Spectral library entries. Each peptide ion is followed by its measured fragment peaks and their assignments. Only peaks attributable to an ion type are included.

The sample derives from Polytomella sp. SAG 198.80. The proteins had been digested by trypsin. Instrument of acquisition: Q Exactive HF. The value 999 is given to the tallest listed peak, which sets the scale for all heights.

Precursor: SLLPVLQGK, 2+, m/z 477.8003
129.102 13 y_1-H2O
147.112 12 y_1
169.132 35 int(PV-CO)
173.127 213 a_2
197.127 61 int(PV)
201.122 176 b_2
204.133 29 y_2
242.149 19 int(LQ)
310.211 66 int(LPV)
315.164 79 y_3-NH3
321.201 155 y_6 2+
332.191 90 y_3
428.247 11 y_4-NH3
438.270 80 int(PVLQ)
445.274 291 y_4
495.289 31 int(PVLQG)
544.341 159 y_5
641.394 999 y_6
754.476 185 y_7
Confidence in the match: 99%

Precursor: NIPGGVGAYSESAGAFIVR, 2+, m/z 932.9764
175.118 10 y_1
200.138 36 a_2
212.102 27 int(PGG)
228.132 10 b_2
311.170 39 int(PGGV)
368.192 12 int(PGGVG)
411.233 29 a_5
439.226 34 b_5
534.338 10 y_4
662.398 42 y_6
733.427 48 y_7
810.406 35 y_17-H2O 2+
819.423 286 y_17 2+
820.470 106 y_8
916.446 13 b_10
949.501 116 y_9
1018.534 20 y_10-H2O
1036.533 466 y_10
1182.571 33 y_11-NH3
1199.595 611 y_11
1270.639 248 y_12
1309.648 57 y_13-H2O
1327.652 999 y_13
1426.705 111 y_14
1483.725 86 y_15
1540.755 155 y_16
1637.811 801 y_17
Confidence in the match: 99%

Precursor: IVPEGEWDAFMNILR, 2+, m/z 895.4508
120.081 19 immonium F
175.119 27 y_1
185.165 28 a_2
200.139 18 int(NI-CO)
228.134 14 int(NI)
284.124 30 int(PEG)
288.203 14 y_2
413.165 48 int(PEGE)
515.326 27 y_4
646.371 75 y_5
789.368 134 y_13 2+
793.435 168 y_6
864.475 440 y_7
979.496 400 y_8
1165.574 532 y_9
1294.628 82 y_10
1351.643 999 y_11
1480.689 526 y_12
1577.736 432 y_13
Confidence in the match: 99%